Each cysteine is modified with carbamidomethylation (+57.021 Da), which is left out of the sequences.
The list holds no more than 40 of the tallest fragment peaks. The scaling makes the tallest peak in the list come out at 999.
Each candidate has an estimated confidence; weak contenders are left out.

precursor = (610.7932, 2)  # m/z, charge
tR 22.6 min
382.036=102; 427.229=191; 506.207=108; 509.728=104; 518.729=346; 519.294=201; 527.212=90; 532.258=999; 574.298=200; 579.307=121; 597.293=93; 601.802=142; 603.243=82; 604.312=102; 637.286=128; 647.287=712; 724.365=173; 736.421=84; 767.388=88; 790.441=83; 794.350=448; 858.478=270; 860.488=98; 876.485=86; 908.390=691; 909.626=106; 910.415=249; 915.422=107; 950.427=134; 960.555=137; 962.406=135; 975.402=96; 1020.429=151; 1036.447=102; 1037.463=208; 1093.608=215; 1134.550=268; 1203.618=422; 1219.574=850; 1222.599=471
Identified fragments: 532.26 y_4 | 647.29 y_5 +D | 794.35 y_6 +F | 908.39 y_7 +N | 1036.45 y_8 +Q | 518.73 y_8^2 | 427.23 b_4 | 574.30 b_5 +F | 915.42 b_8 +DPE | 509.73 y_8-H2O^2
Candidates, best first:
1) ALQNFDPEMR (99%)
Theoretical neutral mass: 1219.5656 Da; Precursor mass error: +5.1 ppm; Backbone bonds with an ion: 6 of 9; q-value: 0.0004; Observed mass: 1219.572 Da

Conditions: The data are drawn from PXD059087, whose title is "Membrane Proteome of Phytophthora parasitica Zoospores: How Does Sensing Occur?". Source species: Phytophthora nicotianae. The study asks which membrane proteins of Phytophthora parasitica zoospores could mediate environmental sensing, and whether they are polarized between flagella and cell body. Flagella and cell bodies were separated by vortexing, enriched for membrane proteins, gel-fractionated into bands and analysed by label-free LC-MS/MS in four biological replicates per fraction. The sample: material: zoospore flagella membrane fraction; time: zoospore stage; medium: V8 liquid medium, then 2% water agar for 7 days, zoospores released in water; extract: membrane-enriched (Mem-PER), SDS-PAGE gel band in-gel tryptic digest. Protease: trypsin. The data come from timsTOF Pro.